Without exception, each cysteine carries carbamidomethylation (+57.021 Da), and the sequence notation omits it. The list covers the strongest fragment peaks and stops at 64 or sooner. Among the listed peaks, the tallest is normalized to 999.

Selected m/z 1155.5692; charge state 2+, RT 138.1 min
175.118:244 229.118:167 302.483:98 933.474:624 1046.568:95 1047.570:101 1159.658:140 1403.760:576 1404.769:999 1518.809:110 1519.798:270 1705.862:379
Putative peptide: IDETFGEDPFLIGELASAMVR, probable
PTMs: none | Error: -0.5 ppm | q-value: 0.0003 | Measured neutral mass: 2309.124 Da
Peak identities:
y_1 175.12
b_2 229.12
y_9 933.47
y_10 1046.57
y_10 isotope 1047.57
y_11 1159.66
y_13 1403.76
y_14 1518.81

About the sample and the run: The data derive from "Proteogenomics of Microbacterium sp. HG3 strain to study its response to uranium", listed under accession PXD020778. The sample was prepared from Microbacterium sp. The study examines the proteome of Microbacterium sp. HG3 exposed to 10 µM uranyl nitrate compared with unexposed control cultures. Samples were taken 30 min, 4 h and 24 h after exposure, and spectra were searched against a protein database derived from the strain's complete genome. Enzyme used for proteolysis: trypsin. The instrument in this experiment was Q Exactive HF.